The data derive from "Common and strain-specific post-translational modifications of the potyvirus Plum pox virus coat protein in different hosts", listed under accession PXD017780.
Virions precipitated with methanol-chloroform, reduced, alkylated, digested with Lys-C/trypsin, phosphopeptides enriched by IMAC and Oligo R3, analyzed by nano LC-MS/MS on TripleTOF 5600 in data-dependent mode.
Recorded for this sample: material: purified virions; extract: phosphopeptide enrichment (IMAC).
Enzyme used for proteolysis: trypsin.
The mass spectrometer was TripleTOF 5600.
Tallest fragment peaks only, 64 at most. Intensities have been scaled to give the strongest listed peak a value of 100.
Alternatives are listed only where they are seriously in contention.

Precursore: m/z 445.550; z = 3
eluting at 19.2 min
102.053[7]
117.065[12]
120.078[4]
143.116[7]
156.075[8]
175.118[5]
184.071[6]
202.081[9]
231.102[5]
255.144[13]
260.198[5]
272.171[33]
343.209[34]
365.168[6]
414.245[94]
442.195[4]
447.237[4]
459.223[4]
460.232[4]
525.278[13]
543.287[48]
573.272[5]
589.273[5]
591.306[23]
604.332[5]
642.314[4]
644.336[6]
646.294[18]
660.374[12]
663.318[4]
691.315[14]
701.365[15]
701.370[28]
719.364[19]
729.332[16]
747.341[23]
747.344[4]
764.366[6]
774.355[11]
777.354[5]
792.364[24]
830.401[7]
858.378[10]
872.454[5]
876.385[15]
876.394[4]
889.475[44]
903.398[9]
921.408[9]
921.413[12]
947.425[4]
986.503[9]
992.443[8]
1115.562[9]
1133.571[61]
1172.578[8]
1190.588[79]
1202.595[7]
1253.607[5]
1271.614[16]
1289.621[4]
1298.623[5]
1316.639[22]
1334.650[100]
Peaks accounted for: 175.118 y1 | 272.171 y2 | 343.209 y3 | 414.245 y4 | 543.287 y5 | 644.336 y6 | 701.365 y7 | 830.401 y8 | 986.503 y9 | 1133.571 y10 | 202.081 b2 | 691.315 b6 | 792.364 b7 | 921.408 b8 | 992.443 b9 | 255.144 y2-NH3 | 525.278 y5-H2O | 1115.562 y10-H2O | 184.071 b2-H2O | 774.355 b7-H2O | 903.398 b8-H2O | 663.318 a6 | 764.366 a7 | 1334.650 precursor | 120.078 F immonium
Ranking:
* SNFREGTEAAPR | confident, 99%
Mods: none
Formula: C55H87N19O20
Calculated mass: 1333.6375 Da
Matched intensity: 54%
Bonds covered: 10 of 11